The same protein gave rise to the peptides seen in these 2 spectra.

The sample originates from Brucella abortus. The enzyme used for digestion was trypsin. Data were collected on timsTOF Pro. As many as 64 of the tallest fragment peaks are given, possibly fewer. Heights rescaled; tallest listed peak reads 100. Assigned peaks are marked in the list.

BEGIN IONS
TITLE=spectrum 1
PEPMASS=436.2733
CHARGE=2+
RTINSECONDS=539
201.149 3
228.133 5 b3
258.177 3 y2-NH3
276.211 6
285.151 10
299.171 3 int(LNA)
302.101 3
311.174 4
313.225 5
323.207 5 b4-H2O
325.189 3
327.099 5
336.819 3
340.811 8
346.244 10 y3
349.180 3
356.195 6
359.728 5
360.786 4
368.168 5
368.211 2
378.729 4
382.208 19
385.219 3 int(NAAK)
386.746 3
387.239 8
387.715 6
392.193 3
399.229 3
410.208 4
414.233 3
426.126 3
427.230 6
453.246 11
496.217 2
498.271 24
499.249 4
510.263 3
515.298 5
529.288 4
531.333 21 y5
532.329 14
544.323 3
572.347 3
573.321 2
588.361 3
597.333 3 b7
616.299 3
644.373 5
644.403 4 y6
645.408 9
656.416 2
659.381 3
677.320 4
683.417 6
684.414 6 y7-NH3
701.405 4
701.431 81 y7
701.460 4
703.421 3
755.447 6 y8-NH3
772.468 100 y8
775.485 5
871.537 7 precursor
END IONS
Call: VAGLNAAKK
Certainty: 0.99

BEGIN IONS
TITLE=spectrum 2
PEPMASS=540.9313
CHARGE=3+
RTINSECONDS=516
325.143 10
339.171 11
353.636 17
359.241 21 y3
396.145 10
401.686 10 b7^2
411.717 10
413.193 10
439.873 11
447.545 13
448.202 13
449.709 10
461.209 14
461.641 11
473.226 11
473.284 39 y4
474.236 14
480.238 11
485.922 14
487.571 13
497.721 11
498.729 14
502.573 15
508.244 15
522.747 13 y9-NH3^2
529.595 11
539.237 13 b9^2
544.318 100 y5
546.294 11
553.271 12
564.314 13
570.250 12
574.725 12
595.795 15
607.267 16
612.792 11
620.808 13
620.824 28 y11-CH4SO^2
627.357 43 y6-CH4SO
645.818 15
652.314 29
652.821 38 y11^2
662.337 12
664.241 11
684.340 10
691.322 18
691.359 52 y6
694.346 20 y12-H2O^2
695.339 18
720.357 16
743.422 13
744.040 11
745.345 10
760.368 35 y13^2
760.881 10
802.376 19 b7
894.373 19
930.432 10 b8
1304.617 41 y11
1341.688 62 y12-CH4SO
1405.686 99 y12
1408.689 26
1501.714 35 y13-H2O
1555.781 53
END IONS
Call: TNTDKQNQM(ox)ANAIR
Certainty: 0.99

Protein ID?
Transketolase (tkt, Q57BF3).

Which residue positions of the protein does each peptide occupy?
TNTDKQNQMANAIR (2-15), VAGLNAAKK (295-303).

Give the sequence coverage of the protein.
Coverage 3% (23/663 residues).